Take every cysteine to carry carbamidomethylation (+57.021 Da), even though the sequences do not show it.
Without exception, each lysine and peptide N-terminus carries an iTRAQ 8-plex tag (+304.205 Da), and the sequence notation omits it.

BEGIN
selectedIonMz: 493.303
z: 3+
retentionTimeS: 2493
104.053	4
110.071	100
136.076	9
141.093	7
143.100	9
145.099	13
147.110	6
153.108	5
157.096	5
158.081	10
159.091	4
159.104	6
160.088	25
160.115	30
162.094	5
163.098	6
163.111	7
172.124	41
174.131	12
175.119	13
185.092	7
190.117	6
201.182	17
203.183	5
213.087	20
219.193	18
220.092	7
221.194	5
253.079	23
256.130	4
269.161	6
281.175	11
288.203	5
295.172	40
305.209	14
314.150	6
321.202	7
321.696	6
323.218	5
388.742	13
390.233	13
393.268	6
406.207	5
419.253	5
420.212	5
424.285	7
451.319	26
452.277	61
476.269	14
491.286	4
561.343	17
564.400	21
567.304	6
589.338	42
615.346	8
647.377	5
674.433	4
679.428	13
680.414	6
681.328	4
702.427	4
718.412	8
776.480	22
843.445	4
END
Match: FHIPDLK (almost certain, 98%)
Modifications: only the fixed ones
Chemical formula: C56[13C]14H112N16[15N]2O16
Theoretical neutral mass: 1476.8914 Da
Organism: Penaeus vannamei
Neutral mass: 1476.887 Da
Peak assignments:
451.319: y1
564.400: y2
679.428: y3
776.480: y4
388.742: y4++
452.277: b1
589.338: b2
295.172: b2++
702.427: b3
424.285: a1
561.343: a2
674.433: a3
185.092: int. PD-CO
213.087: int. PD
110.071: H immonium

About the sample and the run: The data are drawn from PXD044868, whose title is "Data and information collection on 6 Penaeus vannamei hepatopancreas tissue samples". Taxonomy: Penaeus vannamei. Recorded for this sample: material: hepatopancreas; treatment: white spot syndrome virus infection; time: 12 h post infection. The peptides come from proteins digested with trypsin. These spectra were measured on Q Exactive HF.